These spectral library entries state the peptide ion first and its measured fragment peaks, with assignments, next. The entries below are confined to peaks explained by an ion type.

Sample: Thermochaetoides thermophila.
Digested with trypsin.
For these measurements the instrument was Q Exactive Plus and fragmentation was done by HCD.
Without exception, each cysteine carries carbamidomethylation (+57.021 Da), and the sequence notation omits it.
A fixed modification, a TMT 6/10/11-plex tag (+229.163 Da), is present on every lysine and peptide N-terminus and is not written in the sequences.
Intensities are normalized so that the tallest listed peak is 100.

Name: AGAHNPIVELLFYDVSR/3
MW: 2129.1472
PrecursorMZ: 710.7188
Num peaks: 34
110.071 16 immonium H
120.080 7 immonium F
136.075 4 immonium Y
175.118 8 y1
183.149 15 internal PI-CO
201.123 6 internal VE-CO
211.144 9 internal PI
229.118 8 internal VE
230.170 7 intact tag
283.665 28 b4++
340.686 100 b5++
361.218 16 y3
389.213 49 b6++
429.265 22 b3
437.241 5 b7-NH3++
439.254 6 internal PIVE
445.755 28 b7++
476.246 4 y4
495.290 12 b8++
538.329 7 a4
559.810 28 b9++
566.324 25 b4
616.352 4 b10++
639.307 12 y5
652.374 6 a5
680.367 40 b5
786.378 38 y6
899.461 32 y7
1012.544 21 y8
1123.575 5 y9-H2O
1141.586 34 y9
1240.655 49 y10
1353.736 5 y11
1450.792 11 y12
Estimated confidence: 0.99